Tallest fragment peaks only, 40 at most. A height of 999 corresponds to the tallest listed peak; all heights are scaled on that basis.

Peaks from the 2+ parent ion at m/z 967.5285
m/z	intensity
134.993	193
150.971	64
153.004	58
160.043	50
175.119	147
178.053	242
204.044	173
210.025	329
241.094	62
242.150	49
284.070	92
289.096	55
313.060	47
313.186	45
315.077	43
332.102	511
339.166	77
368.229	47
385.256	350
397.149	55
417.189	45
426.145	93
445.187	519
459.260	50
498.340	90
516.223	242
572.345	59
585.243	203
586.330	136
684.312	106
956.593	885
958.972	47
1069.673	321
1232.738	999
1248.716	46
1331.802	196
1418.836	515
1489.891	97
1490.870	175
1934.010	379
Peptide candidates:
1. [+43.0058]-C[+57.0215]QLASVYLPTFLIPLR (0.90)
Calculated monoisotopic mass: 1933.0495 Da
Matched intensity: 71%
From protein: Efficient mitochondria targeting-associated protein 19 (EMA19, Q12155)
Protein positions: 142-157
Species: Saccharomyces cerevisiae
Precursor neutral mass: 1933.042 Da
Peak annotations:
y1	175.12
b1	204.04
int(QL)	242.15
int(QLA)	313.19
b2-NH3	315.08
b2	332.10
y3-NH3	368.23
y3	385.26
a3	417.19
b3	445.19
int(LPTF)	459.26
y4	498.34
b4	516.22
int(PTFLI)	572.35
b5-H2O	585.24
b6-H2O	684.31
y8	956.59
y9	1069.67
y10	1232.74
y11	1331.80
y12	1418.84

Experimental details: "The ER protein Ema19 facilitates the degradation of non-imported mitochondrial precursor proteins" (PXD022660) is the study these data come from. Species in the dataset: Chlamydomonas reinhardtii and Saccharomyces cerevisiae. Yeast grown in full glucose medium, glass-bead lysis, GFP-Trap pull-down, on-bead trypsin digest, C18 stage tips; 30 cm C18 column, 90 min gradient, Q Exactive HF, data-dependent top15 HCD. Experimental condition: material: cell lysate; medium: full medium with 2% glucose; extract: GFP-Trap co-immunoprecipitation, on-bead tryptic digest. Enzymatic digestion was performed using trypsin. MS instrument: Q Exactive HF. These are deconvoluted peaks, so an ion of higher charge, the precursor included, can appear at its 1+ m/z.